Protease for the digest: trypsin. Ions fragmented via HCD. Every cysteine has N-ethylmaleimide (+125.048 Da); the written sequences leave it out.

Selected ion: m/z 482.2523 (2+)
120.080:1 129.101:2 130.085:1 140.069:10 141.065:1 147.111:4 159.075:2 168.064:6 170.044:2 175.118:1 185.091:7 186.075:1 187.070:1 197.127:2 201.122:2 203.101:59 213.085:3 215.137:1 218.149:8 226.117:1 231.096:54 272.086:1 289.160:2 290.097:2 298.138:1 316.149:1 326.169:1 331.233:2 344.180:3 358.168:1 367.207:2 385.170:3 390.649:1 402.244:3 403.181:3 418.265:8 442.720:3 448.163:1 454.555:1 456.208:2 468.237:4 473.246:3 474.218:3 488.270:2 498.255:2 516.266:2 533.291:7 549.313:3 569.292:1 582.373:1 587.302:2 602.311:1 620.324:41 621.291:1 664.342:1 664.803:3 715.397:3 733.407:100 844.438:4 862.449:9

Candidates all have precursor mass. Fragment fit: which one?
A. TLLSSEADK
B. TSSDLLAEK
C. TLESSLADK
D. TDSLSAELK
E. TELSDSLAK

Selected: E, TELSDSLAK.

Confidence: 0.99
Assignments: [(129.101, "y(1)-H2O"), (130.085, "y(1)-NH3"), (147.111, "y(1)"), (201.122, "y(2)-NH3"), (203.101, "a(2)"), (213.085, "b(2)-H2O"), (218.149, "y(2)"), (231.096, "b(2)"), (272.086, "SDS-H2O internal"), (290.097, "SDS internal"), (298.138, "LSD-H2O internal"), (316.149, "LSD internal"), (326.169, "b(3)-H2O"), (331.233, "y(3)"), (344.180, "b(3)"), (367.207, "y(7)^2"), (403.181, "LSDS internal"), (418.265, "y(4)"), (473.246, "precursor-H2O^2"), (516.266, "y(5)-NH3"), (533.291, "y(5)"), (602.311, "y(6)-H2O"), (620.324, "y(6)"), (715.397, "y(7)-H2O"), (733.407, "y(7)"), (844.438, "y(8)-H2O"), (862.449, "y(8)")]